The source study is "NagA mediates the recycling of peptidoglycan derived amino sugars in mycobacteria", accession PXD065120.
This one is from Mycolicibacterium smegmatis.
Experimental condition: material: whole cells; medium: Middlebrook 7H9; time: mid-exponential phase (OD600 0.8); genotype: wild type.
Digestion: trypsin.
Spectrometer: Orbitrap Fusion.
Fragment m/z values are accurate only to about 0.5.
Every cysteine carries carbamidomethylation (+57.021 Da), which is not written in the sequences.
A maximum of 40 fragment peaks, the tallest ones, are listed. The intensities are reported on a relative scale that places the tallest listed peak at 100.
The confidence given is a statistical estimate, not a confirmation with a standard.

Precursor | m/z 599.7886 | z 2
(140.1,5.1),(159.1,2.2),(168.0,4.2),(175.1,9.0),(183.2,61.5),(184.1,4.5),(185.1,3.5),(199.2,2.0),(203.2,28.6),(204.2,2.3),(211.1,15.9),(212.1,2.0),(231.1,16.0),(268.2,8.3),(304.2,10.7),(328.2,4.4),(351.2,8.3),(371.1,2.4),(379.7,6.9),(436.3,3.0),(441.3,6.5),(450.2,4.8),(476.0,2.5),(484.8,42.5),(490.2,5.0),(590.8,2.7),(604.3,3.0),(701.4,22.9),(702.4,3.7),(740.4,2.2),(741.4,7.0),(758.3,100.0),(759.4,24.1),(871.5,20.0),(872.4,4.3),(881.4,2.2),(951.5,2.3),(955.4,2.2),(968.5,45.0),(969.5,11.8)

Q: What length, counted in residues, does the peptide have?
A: Number of residues: 11.

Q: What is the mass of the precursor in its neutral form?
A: 1197.563 Da = 2 × (m/z − 1.00728).

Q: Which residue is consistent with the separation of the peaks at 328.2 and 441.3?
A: The observed gap, 113.1, agrees with the residue mass of leucine or isoleucine (L/I), 113.1.

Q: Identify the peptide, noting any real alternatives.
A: TEPIGPNGEER (prob. 99%)

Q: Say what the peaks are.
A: y1 = 175.1 | y2 = 304.2 | y4 = 490.2 | y5 = 604.3 | y6 = 701.4 | y6++ = 351.2 | y7 = 758.3 | y7++ = 379.7 | y8 = 871.5 | y8++ = 436.3 | y9 = 968.5 | y9++ = 484.8 | b2 = 231.1 | b3 = 328.2 | b4 = 441.3 | y7-H2O = 740.4 | y7-NH3 = 741.4 | y9-NH3 = 951.5 | a2 = 203.2 | y6 isotope = 702.4 | y7 isotope = 759.4 | y8 isotope = 872.4 | y9 isotope = 969.5

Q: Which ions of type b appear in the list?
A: b2, b3 and b4.